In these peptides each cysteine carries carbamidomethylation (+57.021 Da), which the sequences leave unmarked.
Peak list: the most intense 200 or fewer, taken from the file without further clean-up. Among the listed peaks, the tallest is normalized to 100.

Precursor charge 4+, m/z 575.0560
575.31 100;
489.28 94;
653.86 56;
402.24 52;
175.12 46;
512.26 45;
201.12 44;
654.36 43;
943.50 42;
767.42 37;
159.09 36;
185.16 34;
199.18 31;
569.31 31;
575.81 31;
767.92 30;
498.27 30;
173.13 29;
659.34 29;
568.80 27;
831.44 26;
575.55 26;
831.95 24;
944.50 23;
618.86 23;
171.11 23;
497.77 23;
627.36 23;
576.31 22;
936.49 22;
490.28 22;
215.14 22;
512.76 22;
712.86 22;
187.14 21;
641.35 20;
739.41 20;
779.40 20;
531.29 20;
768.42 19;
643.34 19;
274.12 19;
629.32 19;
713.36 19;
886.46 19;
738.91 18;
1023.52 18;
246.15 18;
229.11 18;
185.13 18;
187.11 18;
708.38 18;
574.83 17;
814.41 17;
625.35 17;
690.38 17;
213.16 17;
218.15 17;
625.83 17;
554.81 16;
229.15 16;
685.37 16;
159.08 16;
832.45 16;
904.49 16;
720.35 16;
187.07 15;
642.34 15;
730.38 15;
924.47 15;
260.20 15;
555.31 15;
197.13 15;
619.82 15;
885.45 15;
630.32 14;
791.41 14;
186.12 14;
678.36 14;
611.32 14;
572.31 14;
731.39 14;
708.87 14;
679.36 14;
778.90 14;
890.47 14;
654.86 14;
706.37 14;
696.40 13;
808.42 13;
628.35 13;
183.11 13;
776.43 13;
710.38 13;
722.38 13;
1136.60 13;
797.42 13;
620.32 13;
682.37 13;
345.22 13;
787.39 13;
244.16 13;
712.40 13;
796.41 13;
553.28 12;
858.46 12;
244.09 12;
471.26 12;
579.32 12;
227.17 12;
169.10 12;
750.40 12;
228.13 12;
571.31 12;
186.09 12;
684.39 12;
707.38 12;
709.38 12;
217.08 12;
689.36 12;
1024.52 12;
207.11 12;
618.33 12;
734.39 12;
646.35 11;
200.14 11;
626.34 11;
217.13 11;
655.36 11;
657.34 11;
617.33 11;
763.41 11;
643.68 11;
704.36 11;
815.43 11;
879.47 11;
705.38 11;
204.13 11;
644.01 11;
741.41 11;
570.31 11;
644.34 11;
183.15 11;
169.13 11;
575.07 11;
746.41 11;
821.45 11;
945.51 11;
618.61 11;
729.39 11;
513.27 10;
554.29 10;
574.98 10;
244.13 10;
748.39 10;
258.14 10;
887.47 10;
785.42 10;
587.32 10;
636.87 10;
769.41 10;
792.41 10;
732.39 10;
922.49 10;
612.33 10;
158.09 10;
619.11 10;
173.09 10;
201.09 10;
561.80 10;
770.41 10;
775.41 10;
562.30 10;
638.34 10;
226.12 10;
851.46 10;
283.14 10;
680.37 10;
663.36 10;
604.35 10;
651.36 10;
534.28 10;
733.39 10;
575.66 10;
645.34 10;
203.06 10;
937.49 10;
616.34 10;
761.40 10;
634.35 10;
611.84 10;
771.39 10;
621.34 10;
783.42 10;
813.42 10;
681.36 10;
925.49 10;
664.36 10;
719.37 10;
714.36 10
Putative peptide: SDIDLSRVHLIGIGGAGM[Oxidation]SGVAR
Probability: 98%
PTMs: oxidation on M18 | Monoisotopic mass: 2296.1958 Da | Mass error: -0.4 ppm | Neutral mass: 2296.195 Da | Order not shown by the fragments: S1-D2, I3-R7, I13-G14, A16-G17
Annotation:
* 489.28 = y5
* 653.86 = b12++
* 402.24 = y4
* 175.12 = y1
* 512.26 = b9++
* 654.36 = b12++ iso1
* 767.42 = b15++
* 569.31 = b10++ iso1
* 767.92 = b15++ iso1
* 568.80 = b10++
* 831.44 = b17++
* 831.95 = b17++ iso1
* 490.28 = y5 iso1
* 512.76 = b9++ iso1
* 739.41 = b14++ iso1
* 768.42 = b15++ iso2
* 629.32 = y14-NH3++
* 886.46 = b8
* 738.91 = b14++
* 1023.52 = b9
* 246.15 = y2
* 814.41 = y10-CH4SO
* 625.35 = b11++
* 832.45 = b17++ iso2
* 572.31 = y6-CH4SO
* 654.86 = b12++ iso2
* 706.37 = y15++
* 1136.60 = b10
* 345.22 = y3
* 787.39 = b7
* 471.26 = y5-H2O
* 228.13 = internal GIG
* 186.09 = internal GGA
* 1024.52 = b9 iso1
* 655.36 = b12++ iso3
* 244.13 = internal SGV
* 887.47 = b8 iso1
* 158.09 = y1-NH3
* 226.12 = internal SGV-H2O
* 203.06 = b2
* 616.34 = b11-H2O++
* 925.49 = y19-NH3++

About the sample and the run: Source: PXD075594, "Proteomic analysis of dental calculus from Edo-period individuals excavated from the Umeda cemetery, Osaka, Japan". Experimental condition: organism: Homo sapiens; material: dental calculus (archaeological). The digesting enzyme was trypsin. Acquisition: HCD on Q Exactive Plus.